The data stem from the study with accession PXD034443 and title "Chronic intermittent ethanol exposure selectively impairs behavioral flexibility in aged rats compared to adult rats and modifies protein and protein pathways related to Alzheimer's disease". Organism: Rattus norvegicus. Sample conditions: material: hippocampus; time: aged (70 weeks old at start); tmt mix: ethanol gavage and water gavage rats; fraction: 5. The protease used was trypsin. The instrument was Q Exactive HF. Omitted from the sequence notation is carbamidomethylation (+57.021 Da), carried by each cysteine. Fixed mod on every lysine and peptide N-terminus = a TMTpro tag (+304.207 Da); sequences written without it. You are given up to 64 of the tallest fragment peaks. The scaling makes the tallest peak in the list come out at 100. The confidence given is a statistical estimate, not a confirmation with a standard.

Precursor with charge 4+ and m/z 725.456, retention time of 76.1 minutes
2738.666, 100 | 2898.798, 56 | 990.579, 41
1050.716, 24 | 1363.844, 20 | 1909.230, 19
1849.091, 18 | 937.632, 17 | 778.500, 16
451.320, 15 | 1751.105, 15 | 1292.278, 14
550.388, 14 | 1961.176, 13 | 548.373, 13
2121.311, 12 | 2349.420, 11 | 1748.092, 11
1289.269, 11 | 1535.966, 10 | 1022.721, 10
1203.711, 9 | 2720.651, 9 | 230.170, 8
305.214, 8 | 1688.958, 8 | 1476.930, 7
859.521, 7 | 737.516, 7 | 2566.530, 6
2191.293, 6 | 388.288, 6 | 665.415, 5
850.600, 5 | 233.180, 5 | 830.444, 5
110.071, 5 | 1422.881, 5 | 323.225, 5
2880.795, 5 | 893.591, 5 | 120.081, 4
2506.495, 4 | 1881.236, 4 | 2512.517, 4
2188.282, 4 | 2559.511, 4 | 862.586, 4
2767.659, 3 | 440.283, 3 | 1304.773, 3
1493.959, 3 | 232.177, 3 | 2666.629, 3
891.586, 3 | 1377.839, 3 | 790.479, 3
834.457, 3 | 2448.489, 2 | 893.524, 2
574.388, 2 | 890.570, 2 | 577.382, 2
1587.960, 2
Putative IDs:
1. KLSLPTDLKPDLDVK: 0.99
Calculated mass: 2897.7948 Da | Share of listed intensity explained: 52% | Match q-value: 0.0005 | Protein match: Syntaxin-binding protein 5 (Stxbp5, Q9WU70) | Location: 758-772 | Measured neutral mass: 2897.795 Da
Fragment annotation: 2898.798 parent; 990.579 y6; 1050.716 b4; 1363.844 b7; 1909.230 b9; 1849.091 y11; 937.632 b3; 778.500 y4; 451.320 y1; 550.388 y2; 2121.311 b11; 2349.420 b13; 1535.966 y8; 1022.721 a4; 305.214 whole tag; 1476.930 b8; 859.521 int PTDLK; 737.516 b1; 665.415 y3; 850.600 b2; 1422.881 y7; 1881.236 a9; 2448.489 b14; 893.524 y5; 574.388 b5 2+